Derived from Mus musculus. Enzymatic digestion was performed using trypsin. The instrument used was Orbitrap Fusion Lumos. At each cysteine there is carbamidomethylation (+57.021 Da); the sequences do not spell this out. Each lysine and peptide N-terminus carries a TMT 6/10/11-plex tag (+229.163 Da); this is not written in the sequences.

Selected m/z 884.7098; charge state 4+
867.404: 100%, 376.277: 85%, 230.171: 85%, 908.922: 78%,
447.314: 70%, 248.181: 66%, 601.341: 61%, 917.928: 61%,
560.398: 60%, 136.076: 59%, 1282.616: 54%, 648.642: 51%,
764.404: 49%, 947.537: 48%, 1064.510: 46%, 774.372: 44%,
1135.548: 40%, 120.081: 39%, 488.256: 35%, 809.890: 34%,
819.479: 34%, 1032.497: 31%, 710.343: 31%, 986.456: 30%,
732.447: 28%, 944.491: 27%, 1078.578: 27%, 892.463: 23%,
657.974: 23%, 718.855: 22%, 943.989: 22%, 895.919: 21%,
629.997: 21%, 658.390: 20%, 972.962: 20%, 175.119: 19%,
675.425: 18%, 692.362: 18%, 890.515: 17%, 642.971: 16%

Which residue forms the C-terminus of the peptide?
The residue is lysine (K).

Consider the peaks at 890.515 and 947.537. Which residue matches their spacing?
The distance between the peaks is 57.022, which fits the residue mass of glycine (G), 57.021.

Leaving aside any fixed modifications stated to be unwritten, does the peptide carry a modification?
No modifications to list.

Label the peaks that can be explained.
376.277 is y1 +K, 447.314 is y2 +A, 560.398 is y3 +L, 675.425 is y4 +D, 732.447 is y5 +G, 819.479 is y6 +S, 890.515 is y7 +A, 947.537 is y8 +G, 1078.578 is y9 +M, 488.256 is b2 +EE, 601.341 is b3 +L, 764.404 is b4 +Y, 892.463 is b5 +Q, 1064.510 is b7 +GD, 1135.548 is b8 +A, 1282.616 is b9 +F, 710.343 is b10++ +H, 774.372 is b11++ +Q, 809.890 is b12++ +A, 867.404 is b13++ +D, 917.928 is b14++ +T, 986.456 is b15++ +H, 657.974 is b15+++, 908.922 is b14-H2O++, 120.081 is immonium F, 136.076 is immonium Y, 230.171 is whole tag

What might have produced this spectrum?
{"EELYQGDAFHQADTHIFIIMGASGDLAK": 0.99}

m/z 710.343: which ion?
m/z 710.343 is due to b10++, that is, the first 10 residues (EELYQGDAFH), charge 2+.

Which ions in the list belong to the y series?
y1, y2, y3, y4, y5, y6, y7, y8 and y9.

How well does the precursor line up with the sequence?
The calculated m/z is 884.7038, so the error is +6.8 ppm.

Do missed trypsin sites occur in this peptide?
Zero missed sites.